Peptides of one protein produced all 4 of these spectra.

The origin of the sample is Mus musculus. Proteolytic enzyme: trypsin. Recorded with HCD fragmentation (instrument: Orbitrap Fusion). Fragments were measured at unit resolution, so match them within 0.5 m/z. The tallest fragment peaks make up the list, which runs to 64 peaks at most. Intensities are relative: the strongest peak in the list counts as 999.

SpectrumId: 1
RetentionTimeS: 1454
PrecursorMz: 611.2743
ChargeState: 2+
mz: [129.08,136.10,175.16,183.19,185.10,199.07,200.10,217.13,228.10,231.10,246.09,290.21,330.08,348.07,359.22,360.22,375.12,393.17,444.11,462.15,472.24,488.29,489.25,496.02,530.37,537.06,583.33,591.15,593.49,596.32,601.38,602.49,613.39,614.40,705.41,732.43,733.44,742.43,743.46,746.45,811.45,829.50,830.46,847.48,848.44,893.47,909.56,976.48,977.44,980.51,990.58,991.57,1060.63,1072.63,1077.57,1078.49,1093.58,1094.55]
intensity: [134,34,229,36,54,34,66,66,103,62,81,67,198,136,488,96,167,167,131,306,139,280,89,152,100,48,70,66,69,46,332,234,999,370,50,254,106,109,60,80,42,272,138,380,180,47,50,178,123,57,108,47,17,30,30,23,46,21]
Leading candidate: SGTEDMLEPSR, confident, 99%
Fragment assignments:
* 175.16 = y1
* 228.10 = b3-18
* 246.09 = b3
* 359.22 = y3
* 360.22 = y3+i
* 375.12 = b4
* 472.24 = b5-18
* 488.29 = y4
* 489.25 = y4+i
* 530.37 = y9-18^2
* 583.33 = y5-18
* 601.38 = y5
* 732.43 = y6
* 733.44 = y6+i
* 829.50 = y7-18
* 847.48 = y7
* 848.44 = y7+i
* 976.48 = y8
* 977.44 = y8+i
* 1060.63 = y9-17
* 1077.57 = y9
* 1078.49 = y9+i

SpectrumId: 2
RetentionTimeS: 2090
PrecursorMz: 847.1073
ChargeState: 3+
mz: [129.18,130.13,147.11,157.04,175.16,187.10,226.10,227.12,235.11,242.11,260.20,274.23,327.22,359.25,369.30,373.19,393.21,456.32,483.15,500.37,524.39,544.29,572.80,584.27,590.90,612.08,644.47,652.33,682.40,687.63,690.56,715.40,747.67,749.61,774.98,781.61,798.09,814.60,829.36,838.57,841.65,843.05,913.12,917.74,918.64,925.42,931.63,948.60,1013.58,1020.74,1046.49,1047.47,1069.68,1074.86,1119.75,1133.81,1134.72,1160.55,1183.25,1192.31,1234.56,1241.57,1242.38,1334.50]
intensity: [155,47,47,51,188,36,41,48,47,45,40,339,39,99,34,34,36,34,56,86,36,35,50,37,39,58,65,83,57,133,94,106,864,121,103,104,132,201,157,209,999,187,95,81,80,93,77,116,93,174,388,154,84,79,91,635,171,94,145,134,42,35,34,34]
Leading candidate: RGSLMVASEDNPRLAQVSQPEVR, confident, 99%
Fragment assignments:
* 129.18 = a1
* 157.04 = y1-18
* 175.16 = y1
* 274.23 = y2
* 500.37 = y4
* 644.47 = b6
* 690.56 = y12^2
* 715.40 = y6 or b7
* 747.67 = y13^2
* 814.60 = y7
* 913.12 = y16^2 or b17^2
* 925.42 = y8-17
* 931.63 = b9
* 948.60 = y17^2
* 1013.58 = y9
* 1020.74 = b19^2
* 1046.49 = b10
* 1047.47 = b10+i
* 1133.81 = b21^2
* 1160.55 = b11
* 1183.25 = b22^2 or y22-18^2
* 1192.31 = y22^2

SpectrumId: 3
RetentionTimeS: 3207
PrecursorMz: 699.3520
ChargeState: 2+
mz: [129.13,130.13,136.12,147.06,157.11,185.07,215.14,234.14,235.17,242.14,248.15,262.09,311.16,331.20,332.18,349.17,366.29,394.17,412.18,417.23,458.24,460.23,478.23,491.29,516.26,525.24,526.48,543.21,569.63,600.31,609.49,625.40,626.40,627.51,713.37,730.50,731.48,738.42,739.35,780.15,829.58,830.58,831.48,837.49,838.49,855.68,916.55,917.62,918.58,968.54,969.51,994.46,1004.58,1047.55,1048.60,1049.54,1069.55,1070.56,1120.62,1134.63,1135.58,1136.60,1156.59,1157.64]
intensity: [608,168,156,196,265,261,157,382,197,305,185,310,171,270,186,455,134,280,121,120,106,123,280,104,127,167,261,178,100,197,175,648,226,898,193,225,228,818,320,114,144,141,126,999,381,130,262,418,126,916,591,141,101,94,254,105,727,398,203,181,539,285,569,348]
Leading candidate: SGPSTMVLFETTK, confident, 99%
Fragment assignments:
* 129.13 = y1-18
* 147.06 = y1
* 242.14 = b3
* 248.15 = y2
* 311.16 = b4-18
* 331.20 = y3-18
* 349.17 = y3
* 412.18 = b5-18
* 460.23 = y4-18
* 478.23 = y4
* 543.21 = b6-18
* 625.40 = y5
* 626.40 = y5+i
* 627.51 = y11^2
* 738.42 = y6
* 739.35 = y6+i
* 837.49 = y7
* 838.49 = y7+i
* 968.54 = y8
* 969.51 = y8+i
* 1069.55 = y9
* 1070.56 = y9+i
* 1156.59 = y10
* 1157.64 = y10+i

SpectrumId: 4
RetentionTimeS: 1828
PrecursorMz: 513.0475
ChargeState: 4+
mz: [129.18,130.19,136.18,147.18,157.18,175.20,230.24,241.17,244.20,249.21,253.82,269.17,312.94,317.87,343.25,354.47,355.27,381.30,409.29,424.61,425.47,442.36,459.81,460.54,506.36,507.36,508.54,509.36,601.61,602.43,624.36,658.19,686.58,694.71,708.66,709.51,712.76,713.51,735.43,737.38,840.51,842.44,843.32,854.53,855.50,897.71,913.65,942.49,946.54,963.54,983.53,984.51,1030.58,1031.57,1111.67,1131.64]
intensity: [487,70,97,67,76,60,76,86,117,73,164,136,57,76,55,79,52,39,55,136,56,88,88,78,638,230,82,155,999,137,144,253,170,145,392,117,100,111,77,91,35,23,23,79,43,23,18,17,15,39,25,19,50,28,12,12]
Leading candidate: RVPQARPLPADLTKPFSR, confident, 99%
Fragment assignments:
* 129.18 = a1
* 157.18 = y1-18
* 175.20 = y1
* 241.17 = b4^2
* 244.20 = y2-18
* 253.82 = y4^2
* 317.87 = y5^2
* 409.29 = y3
* 424.61 = y7^2
* 459.81 = b8^2
* 506.36 = y4
* 507.36 = y4+i
* 601.61 = b11^2
* 658.19 = b12^2
* 708.66 = b13^2
* 735.43 = y6
* 897.71 = y16^2
* 963.54 = y8
* 1131.64 = y10

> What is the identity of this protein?
RIKEN cDNA 2900026A02 gene (2900026A02Rik, A0A1B0GR85).